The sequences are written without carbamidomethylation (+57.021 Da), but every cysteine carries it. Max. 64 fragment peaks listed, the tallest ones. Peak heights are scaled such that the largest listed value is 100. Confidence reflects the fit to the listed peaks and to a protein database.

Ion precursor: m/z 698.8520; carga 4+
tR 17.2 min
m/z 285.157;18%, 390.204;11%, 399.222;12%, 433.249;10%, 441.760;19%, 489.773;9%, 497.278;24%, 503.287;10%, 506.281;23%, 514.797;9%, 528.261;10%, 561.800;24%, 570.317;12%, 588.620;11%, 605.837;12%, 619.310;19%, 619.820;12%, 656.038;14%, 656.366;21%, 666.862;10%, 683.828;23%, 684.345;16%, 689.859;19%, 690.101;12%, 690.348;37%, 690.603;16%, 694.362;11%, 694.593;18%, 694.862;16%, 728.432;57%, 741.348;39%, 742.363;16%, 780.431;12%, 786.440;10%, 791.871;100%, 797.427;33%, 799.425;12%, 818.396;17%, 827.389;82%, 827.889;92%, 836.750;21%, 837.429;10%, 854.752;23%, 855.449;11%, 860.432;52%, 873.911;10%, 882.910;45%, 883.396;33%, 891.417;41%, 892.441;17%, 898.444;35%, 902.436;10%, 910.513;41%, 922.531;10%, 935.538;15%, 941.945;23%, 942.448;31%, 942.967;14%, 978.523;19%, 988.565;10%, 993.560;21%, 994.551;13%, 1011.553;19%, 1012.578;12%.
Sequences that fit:
* VNAIRDQLTQATDEDEAGHPKLNEK [very high]
Formula: C116H190N36O44
Calculated mass: 2791.3737 Da
Error: +1.9 ppm
Share of listed intensity explained: 67%
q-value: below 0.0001
Protein match: Uncharacterized protein (MXAN_7134, Q1CWH6)
Protein's organism: Myxococcus xanthus
Assigned peaks: y3 at 390.204; y4 at 503.287; y6 at 728.432; y7^2+ at 433.249; y9 at 993.560; y9^2+ at 497.278; y10^2+ at 561.800; y11^2+ at 619.310; y12^2+ at 683.828; y13^2+ at 741.348; y14^2+ at 791.871; y15^2+ at 827.389; y16^2+ at 891.417; y17^2+ at 941.945; y22^3+ at 836.750; y23^3+ at 860.432; y24^3+ at 898.444; b3 at 285.157; b7 at 797.427; b7^2+ at 399.222; b8 at 910.513; b9 at 1011.553; b9^2+ at 506.281; b10^2+ at 570.317; b11^2+ at 605.837; b12^2+ at 656.366; y15-18^2+ at 818.396; y16-17^2+ at 882.910; precursor-17^4+ at 694.593; y15^2+ 13C at 827.889; y17^2+ 13C at 942.448

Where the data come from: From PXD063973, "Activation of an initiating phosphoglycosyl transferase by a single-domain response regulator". The specimen is from Myxococcus xanthus DK 1622. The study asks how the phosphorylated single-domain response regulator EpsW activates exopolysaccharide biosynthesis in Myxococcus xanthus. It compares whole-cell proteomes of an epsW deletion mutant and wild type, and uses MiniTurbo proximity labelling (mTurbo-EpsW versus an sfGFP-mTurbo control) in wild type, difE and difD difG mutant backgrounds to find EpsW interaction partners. Sample conditions: strain: DK1622 background; material: cells. Protease: trypsin. The spectra come from Orbitrap Exploris 480, and fragmentation was by HCD.